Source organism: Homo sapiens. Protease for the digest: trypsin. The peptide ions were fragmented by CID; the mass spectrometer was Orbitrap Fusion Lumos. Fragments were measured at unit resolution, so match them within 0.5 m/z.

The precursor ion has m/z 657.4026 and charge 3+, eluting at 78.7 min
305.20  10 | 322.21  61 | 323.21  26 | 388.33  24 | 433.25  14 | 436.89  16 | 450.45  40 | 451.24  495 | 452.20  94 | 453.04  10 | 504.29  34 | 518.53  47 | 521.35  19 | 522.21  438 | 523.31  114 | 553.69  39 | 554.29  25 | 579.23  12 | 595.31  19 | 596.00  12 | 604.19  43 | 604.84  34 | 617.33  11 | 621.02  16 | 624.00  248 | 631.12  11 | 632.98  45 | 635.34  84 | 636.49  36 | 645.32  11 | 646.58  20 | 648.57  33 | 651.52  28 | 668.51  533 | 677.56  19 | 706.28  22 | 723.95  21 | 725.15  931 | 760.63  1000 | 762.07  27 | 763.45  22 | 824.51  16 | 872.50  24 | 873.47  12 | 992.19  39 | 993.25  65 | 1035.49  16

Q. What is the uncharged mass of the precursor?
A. Neutral mass = 3 × (m/z − 1.00728) = 1969.186 Da.

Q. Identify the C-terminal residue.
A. K = lysine.

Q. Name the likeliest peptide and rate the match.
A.
1. [+304.2071]-VQQVIYATGALAK[+304.2071] (99%)

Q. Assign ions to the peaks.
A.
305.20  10 [n/a] | 322.21  61 [n/a] | 323.21  26 [n/a] | 388.33  24 [n/a] | 433.25  14 [n/a] | 436.89  16 [n/a] | 450.45  40 [n/a] | 451.24  495 [y1] | 452.20  94 [y1 isotope] | 453.04  10 [n/a] | 504.29  34 [n/a] | 518.53  47 [b6++] | 521.35  19 [n/a] | 522.21  438 [y2] | 523.31  114 [y2 isotope] | 553.69  39 [b7++] | 554.29  25 [n/a] | 579.23  12 [n/a] | 595.31  19 [n/a] | 596.00  12 [n/a] | 604.19  43 [b8++] | 604.84  34 [n/a] | 617.33  11 [n/a] | 621.02  16 [n/a] | 624.00  248 [b9-H2O++] | 631.12  11 [n/a] | 632.98  45 [b9++] | 635.34  84 [y3] | 636.49  36 [y3 isotope] | 645.32  11 [n/a] | 646.58  20 [n/a] | 648.57  33 [n/a] | 651.52  28 [p-H2O+++] | 668.51  533 [b10++] | 677.56  19 [n/a] | 706.28  22 [y4] | 723.95  21 [n/a] | 725.15  931 [b11++] | 760.63  1000 [b12++] | 762.07  27 [n/a] | 763.45  22 [y5] | 824.51  16 [n/a] | 872.50  24 [b5] | 873.47  12 [b5 isotope] | 992.19  39 [n/a] | 993.25  65 [n/a] | 1035.49  16 [n/a]

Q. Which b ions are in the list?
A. b5, b6, b7, b8, b9, b10, b11 and b12.